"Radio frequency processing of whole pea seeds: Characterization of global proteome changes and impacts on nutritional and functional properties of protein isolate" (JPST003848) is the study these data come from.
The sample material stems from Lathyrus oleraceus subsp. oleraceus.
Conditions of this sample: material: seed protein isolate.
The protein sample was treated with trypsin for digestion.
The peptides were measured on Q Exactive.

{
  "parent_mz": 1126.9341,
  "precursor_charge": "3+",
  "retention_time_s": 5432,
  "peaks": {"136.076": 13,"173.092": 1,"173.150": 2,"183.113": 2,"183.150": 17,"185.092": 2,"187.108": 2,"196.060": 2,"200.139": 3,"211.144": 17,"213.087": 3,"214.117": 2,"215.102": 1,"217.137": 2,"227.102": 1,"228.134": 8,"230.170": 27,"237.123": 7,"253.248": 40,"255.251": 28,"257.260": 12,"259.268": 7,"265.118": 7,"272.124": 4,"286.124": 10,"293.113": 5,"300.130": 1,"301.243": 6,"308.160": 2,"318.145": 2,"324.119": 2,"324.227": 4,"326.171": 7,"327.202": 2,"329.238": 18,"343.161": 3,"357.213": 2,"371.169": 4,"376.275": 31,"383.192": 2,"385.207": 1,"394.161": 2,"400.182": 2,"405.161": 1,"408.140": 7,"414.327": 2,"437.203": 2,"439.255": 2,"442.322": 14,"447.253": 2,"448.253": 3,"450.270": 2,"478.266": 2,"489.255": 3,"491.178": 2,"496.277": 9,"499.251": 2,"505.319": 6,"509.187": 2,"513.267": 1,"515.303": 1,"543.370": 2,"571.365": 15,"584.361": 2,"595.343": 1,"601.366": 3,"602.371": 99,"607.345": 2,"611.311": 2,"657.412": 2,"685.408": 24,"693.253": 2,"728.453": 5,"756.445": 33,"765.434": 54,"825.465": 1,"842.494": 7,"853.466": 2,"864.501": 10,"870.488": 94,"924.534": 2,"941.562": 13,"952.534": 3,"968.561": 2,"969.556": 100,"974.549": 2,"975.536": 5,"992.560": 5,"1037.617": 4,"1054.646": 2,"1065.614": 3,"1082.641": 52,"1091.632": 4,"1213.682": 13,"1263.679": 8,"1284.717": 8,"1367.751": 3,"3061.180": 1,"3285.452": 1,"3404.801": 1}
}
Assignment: (tmt)-VIENANVIMATYEDPLLGDVQVYPEK(tmt) (very strong, 99%)
Calculated mass: 3377.7834 Da; Intensity explained: 84%; Cleavages seen: 18 of 25; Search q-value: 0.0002; Residues whose order the peaks leave open: T11-L17, G18-D19
Fragment ions:
- y1, 376.275
- y2, 505.319
- y3, 602.371
- y4, 765.434
- y5, 864.501
- y6, 992.560
- y7, 1091.632
- y9, 1263.679
- b1, 329.238
- b2, 442.322
- b3, 571.365
- b4, 685.408
- b5, 756.445
- b6, 870.488
- b7, 969.556
- b8, 1082.641
- b9, 1213.682
- b10, 1284.717
- y3-H2O, 584.361
- y6-H2O, 974.549
- y6-NH3, 975.536
- b6-NH3, 853.466
- b7-NH3, 952.534
- b8-NH3, 1065.614
- b11-H2O, 1367.751
- a1, 301.243
- a2, 414.327
- a3, 543.370
- a4, 657.412
- a5, 728.453
- a6, 842.494
- a7, 941.562
- a8, 1054.646
- internal-AT, 173.092
- internal-PL-CO, 183.150
- internal-DP-CO, 185.092
- internal-DV-CO, 187.108
- internal-VQ-CO, 200.139
- internal-PL, 211.144
- internal-DP, 213.087
- internal-NV, 214.117
- internal-DV, 215.102
- internal-PE, 227.102
- internal-VQ, 228.134
- internal-TY-CO, 237.123
- internal-TY, 265.118
- internal-GDV, 272.124
- internal-YE, 293.113
- internal-NAN, 300.130
- internal-PLL, 324.227
- internal-DPL, 326.171
- internal-NVI, 327.202
- internal-DVQ, 343.161
- internal-LGDV, 385.207
- internal-TYE, 394.161
- internal-GDVQ, 400.182
- internal-YED, 408.140
- internal-DPLL, 439.255
- internal-PLLGD, 496.277
- internal-TYED, 509.187
- internal-PLLGDV, 595.343
- immonium Y, 136.076
- cleaved tag, 230.170